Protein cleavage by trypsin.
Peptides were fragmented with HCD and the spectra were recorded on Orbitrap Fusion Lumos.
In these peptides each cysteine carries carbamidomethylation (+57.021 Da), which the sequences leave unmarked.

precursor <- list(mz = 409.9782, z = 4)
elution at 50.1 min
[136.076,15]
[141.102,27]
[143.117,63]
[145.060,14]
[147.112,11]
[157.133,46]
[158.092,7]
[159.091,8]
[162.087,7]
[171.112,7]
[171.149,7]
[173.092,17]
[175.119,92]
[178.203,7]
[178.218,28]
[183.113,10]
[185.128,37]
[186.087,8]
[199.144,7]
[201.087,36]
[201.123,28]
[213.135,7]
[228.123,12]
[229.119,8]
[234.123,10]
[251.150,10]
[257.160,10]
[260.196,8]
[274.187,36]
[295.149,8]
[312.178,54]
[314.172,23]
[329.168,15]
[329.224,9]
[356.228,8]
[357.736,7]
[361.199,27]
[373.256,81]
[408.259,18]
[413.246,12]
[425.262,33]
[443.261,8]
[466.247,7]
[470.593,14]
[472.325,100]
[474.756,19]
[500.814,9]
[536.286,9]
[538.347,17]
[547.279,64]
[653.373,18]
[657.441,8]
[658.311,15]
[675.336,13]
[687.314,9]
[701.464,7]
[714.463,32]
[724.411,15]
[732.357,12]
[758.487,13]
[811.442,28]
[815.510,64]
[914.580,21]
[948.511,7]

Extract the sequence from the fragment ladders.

Precursor (4+) at m/z 409.9782: neutral mass 1635.884 Da.

Series: y; read from: C-terminus; start: water plus a proton (19.018):
y1 175.119: +156.101 = R
y2 312.178: +137.059 = H
y3 425.262: +113.084 = L/I
y4 538.347: +113.085 = L/I
y5 653.373: +115.026 = D
y6 724.411: +71.038 = A
y7 811.442: +87.031 = S
y8 948.511: +137.069 = H
The whole peptide (MH+) lies 688.38 above the last y ion, matching unidentified residues

The b ions, taken from the N-terminus, build up from a proton (1.007):
b2 171.112: +170.105 = tentatively A + V, or G + L/I, order unknown
b 413.246: +242.134 = tentatively E + L/I, or K + N, order unknown

Given the precursor mass, the b ion at 413.246 and the y ion at 948.511 break bonds that are 276.14 apart: tentatively L/I + Y, order unknown

From these steps alone: (170.105 Da)(242.134 Da)(276.14 Da)HSADLLHR. Each L may be isoleucine.

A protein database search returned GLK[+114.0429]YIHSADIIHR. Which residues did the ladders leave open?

170.105 Da is GL, whose residues add up to 170.106.
242.134 Da is K[+114.0429], whose residues add up to 242.138.
276.14 Da is YI, whose residues add up to 276.147.
The peptide's calculated mass is 1635.885 Da.

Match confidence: near certain, 99%
Peak identities: 175.119 y1, 312.178 y2, 425.262 y3, 213.135 y3^2, 538.347 y4, 653.373 y5, 724.411 y6, 811.442 y7, 948.511 y8, 474.756 y8^2, 171.112 b2, 413.246 b3, 158.092 y1-NH3, 295.149 y2-NH3, 143.117 a2, 136.076 Y immonium